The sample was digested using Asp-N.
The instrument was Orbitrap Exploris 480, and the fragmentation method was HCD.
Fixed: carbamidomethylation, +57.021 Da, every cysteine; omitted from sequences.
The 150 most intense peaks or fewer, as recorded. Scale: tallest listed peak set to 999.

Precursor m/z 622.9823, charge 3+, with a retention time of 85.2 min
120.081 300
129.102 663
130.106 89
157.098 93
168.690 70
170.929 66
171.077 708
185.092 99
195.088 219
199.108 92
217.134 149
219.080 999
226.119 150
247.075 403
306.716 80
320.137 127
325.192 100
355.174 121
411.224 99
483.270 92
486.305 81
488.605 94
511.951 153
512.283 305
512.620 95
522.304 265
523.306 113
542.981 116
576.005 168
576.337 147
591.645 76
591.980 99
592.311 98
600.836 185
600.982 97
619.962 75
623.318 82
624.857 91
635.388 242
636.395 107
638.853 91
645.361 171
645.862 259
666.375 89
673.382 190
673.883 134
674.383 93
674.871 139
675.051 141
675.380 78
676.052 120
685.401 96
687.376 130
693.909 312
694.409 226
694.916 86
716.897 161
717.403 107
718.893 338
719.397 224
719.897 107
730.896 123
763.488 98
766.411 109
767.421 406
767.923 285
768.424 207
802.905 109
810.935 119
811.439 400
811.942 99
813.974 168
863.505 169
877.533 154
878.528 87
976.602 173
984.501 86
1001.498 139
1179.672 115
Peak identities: 355.174: y4; 483.270: y5 +K; 645.361: y11++; 718.893: y12++ +F; 767.421: y13++ +P; 511.951: y13+++; 810.935: y14++ +S; 247.075: b2 +DM; 219.080: a2; 120.081: imm(F); 645.862: y11++ M+1; 719.397: y12++ M+1; 719.897: y12++ M+2; 767.923: y13++ M+1; 768.424: y13++ M+2
Putative peptide: DMSPFFLRQYVKGHAA (fairly confident)
PTMs: none; Chemical formula: C86H127N23O22S; Calculated mass: 1865.9247 Da; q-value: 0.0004; Observed mass: 1865.925 Da; Order taken from the database: D1-M2, F6-V11, G13-A16